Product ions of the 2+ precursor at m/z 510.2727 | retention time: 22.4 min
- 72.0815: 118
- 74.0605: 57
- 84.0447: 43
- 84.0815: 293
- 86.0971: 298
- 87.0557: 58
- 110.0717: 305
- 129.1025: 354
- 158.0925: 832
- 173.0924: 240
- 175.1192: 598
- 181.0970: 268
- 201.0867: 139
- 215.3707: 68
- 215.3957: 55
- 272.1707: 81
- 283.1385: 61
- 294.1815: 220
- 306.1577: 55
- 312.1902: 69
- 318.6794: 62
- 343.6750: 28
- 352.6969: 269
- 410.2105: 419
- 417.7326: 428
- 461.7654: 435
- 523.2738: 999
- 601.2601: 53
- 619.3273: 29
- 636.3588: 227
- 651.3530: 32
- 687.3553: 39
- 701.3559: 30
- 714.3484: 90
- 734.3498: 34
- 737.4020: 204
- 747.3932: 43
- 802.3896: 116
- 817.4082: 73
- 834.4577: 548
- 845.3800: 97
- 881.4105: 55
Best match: NAPTLPHNR
Assignment confidence: confident, 99%
Modified residues: none
Formula: C43H70N16O13
Monoisotopic mass: 1018.5308 Da
Share of listed intensity explained: 60%
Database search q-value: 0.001
Protein: Lysine-specific demethylase 6A (Kdm6a, O70546)
Organism: Mus musculus
Precursor neutral mass: 1018.531 Da
Order taken from the database: N1-A2, P6-N8
Peaks accounted for:
175.1192: y1
523.2738: y4
636.3588: y5
318.6794: y5(2+)
737.4020: y6
834.4577: y7
417.7326: y7(2+)
283.1385: b3
619.3273: y5-17
714.3484: b7-17
87.0557: a1
158.0925: a2
294.1815: PTL-18 internal
312.1902: PTL internal
74.0605: imm. T
86.0971: imm. L/I
110.0717: imm. H

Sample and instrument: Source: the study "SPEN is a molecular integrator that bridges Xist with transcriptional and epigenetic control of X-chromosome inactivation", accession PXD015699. The sample material stems from Mus musculus. Recorded for this sample: material: nuclear extract; extract: GFP-trap immunoprecipitate. Proteins were cut into peptides with trypsin. Instrument used: Q Exactive HF-X. Fragmentation used: HCD.